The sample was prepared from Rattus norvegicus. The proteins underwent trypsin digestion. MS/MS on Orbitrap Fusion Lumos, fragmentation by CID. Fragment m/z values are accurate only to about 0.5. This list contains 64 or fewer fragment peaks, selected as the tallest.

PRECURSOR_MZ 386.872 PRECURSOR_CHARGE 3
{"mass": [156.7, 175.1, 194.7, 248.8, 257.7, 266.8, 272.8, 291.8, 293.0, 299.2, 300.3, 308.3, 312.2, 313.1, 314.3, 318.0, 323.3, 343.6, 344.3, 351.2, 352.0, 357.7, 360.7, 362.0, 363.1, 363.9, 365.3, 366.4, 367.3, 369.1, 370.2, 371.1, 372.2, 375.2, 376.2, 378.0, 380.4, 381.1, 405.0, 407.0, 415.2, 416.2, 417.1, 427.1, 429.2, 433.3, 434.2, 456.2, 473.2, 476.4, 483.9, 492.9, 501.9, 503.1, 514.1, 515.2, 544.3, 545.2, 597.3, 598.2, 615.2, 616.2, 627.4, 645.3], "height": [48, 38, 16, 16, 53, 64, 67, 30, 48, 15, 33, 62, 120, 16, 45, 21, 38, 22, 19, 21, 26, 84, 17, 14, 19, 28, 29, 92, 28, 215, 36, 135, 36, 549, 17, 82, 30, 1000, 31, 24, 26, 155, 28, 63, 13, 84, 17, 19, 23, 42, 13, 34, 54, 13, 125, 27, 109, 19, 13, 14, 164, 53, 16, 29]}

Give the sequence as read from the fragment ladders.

Precursor (3+) at m/z 386.872: neutral mass 1157.594 Da.

y series (read from the C-terminus; start 19.018, water plus a proton):
y1 175.1: +156.1 = R
y2 312.2: +137.1 = H
y3 427.1: +114.9 = D
y4 514.1: +87.0 = S
y5 615.2: +101.1 = T
Last y ion to whole peptide (MH+): 543.4 = a gap that fits Q + W, after taking off the terminal +229.16 (order open)

We read the b series from the N-terminus, starting from a proton (1.007):
b ion 416.2: +415.2 = a gap that fits W, or A + D, or E + G, or S + V, after taking off the terminal +229.16 (order open)
b ion 544.3: +128.1 = Q
b ion 645.3: +101.0 = T

Result: (415.2 Da)QTSDHR, incomplete where a mass is shown.

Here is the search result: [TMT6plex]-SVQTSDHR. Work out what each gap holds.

The gap of 415.2 is [TMT6plex]-SV, calculated 415.263.
Calculated mass 1157.599 Da; observed 1157.594 Da.

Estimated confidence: 99%
Peak labels:
mz,ion
175.1,y1
257.7,y4++
308.3,y5++
312.2,y2
357.7,b5-H2O++
381.1,parent-H2O+++
416.2,b2
417.1,b2 iso1
427.1,y3
514.1,y4
515.2,y4 iso1
544.3,b3
545.2,b3 iso1
615.2,y5
616.2,y5 iso1
645.3,b4